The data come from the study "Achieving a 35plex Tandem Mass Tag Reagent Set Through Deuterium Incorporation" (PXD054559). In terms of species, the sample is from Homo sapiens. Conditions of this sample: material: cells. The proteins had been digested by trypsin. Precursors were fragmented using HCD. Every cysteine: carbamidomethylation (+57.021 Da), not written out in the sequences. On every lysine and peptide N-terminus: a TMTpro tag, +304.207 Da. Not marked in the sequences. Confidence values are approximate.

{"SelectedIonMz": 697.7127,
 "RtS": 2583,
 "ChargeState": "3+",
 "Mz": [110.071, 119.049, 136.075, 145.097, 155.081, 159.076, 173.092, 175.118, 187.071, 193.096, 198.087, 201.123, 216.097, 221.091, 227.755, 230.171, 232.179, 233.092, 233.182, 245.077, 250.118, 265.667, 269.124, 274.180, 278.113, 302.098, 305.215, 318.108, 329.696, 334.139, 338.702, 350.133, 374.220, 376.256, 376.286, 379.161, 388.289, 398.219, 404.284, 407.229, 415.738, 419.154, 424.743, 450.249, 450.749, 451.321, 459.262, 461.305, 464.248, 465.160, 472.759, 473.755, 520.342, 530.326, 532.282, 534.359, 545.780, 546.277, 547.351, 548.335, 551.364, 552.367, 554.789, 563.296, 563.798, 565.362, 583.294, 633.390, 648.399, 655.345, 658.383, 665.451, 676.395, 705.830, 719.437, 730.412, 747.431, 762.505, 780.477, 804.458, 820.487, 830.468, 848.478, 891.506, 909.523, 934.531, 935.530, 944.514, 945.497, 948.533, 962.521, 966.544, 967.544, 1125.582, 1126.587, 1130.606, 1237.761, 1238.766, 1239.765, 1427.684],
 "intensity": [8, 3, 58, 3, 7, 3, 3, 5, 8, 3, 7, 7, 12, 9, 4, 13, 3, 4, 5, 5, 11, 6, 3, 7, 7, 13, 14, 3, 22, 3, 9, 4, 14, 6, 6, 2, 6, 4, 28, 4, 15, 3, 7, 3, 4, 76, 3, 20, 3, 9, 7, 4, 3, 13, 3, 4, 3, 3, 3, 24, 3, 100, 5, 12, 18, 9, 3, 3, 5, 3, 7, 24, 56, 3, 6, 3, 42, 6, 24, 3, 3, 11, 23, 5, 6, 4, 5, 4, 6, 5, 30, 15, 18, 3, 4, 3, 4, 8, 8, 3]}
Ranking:
- VGSQATNYGEDLTK [high]
Modified residues: only the fixed ones | Molecular formula: C78[13C]14H149N19[15N]4O31 | Theoretical neutral mass: 2090.1141 Da | Mass error: +1.0 ppm | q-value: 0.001 | Species: Homo sapiens | Measured neutral mass: 2090.116 Da | Specificity: one end was not made by the enzyme
Fragment ions: Imm-Y = 136.075; internal-AT-CO = 145.097; internal-AT-H2O = 155.081; internal-GE-CO = 159.076; internal-AT = 173.092; internal-GE = 187.071; internal-YG-CO = 193.096; internal-SQ-H2O = 198.087; internal-SQ = 216.097; internal-YG = 221.091; internal-ED = 245.077; internal-NY-CO = 250.118; internal-NY = 278.113; internal-GED = 302.098; tag ion = 305.215; internal-YGE = 350.133; a1 = 376.286; internal-TNY = 379.161; b1 = 404.284; y1 = 451.321; b2 = 461.305; internal-YGED = 465.160; a3 = 520.342; b3-H2O = 530.326; y2-H2O = 534.359; b3 = 548.335; y2 = 552.367; a4 = 648.399; b4-H2O = 658.383; y3 = 665.451; b4 = 676.395; a5 = 719.437; b5-NH3 = 730.412; b5 = 747.431; y4 = 780.477; a6 = 820.487; b6-H2O = 830.468; b6 = 848.478; y5-H2O = 891.506; y5 = 909.523; a7 = 934.531; a7 isotope = 935.530; b7-H2O = 944.514; b7-NH3 = 945.497; y6-H2O = 948.533; b7 = 962.521; y6 = 966.544; b8 = 1125.582